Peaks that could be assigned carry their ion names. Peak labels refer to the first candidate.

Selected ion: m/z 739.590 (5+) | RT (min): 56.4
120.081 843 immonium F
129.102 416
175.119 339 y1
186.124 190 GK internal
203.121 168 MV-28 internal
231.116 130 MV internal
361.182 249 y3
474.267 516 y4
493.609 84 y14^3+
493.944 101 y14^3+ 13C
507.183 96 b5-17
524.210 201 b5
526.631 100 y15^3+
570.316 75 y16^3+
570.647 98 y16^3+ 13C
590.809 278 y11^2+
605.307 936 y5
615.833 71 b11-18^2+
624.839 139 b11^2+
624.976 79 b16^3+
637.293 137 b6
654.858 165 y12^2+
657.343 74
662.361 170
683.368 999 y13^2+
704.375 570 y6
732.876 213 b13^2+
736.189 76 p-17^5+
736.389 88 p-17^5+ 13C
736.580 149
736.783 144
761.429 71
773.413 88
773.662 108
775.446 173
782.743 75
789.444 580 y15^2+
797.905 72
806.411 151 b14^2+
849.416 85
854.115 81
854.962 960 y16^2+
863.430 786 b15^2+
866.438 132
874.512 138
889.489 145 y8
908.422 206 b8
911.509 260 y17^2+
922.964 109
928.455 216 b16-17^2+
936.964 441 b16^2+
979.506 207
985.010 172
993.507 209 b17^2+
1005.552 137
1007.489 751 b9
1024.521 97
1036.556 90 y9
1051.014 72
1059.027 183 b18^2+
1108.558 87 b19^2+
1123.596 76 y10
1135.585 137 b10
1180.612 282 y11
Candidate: (pyro)-QPSNNLDRVKLTDFNFLMVLGKGSFGKVMLADR, probability 0.99
Modifications: cyclisation to pyroglutamate on the N-terminus
Elemental formula: C165H265N45O47S2
Theoretical neutral mass: 3692.9171 Da
Bond coverage: 24 of 32
Precursor neutral mass: 3692.914 Da

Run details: The sample originates from Homo sapiens. Protease: trypsin. Spectra were acquired by HCD fragmentation.